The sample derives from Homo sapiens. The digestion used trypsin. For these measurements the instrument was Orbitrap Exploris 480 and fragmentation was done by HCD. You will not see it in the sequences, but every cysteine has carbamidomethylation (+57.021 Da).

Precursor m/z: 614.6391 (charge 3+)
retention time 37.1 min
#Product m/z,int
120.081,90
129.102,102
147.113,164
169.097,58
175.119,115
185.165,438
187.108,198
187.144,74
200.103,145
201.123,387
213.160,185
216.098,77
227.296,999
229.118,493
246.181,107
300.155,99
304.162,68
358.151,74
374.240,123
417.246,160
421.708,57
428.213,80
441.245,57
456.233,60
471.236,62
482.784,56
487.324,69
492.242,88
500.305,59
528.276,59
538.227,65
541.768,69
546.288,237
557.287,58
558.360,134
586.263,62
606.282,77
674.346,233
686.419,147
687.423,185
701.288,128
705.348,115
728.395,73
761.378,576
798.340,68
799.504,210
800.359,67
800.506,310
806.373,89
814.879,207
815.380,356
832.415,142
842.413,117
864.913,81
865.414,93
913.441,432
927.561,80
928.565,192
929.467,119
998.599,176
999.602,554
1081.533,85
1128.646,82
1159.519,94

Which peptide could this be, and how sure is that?
IVYGHLDDPASQEIER (0.99)

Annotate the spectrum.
[(175.119, "y1"), (304.162, "y2"), (417.246, "y3"), (546.288, "y4"), (674.346, "y5"), (761.378, "y6"), (832.415, "y7"), (929.467, "y8"), (1159.519, "y10"), (815.380, "y14 2+"), (864.913, "y15 2+"), (213.160, "b2"), (913.441, "b8"), (1081.533, "b10"), (528.276, "y4-H2O"), (456.233, "y8-H2O 2+"), (806.373, "y14-H2O 2+"), (185.165, "a2"), (358.151, "YGH internal"), (471.236, "YGHL internal"), (865.414, "y15 2+ iso1")]

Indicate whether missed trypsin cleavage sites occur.
None present.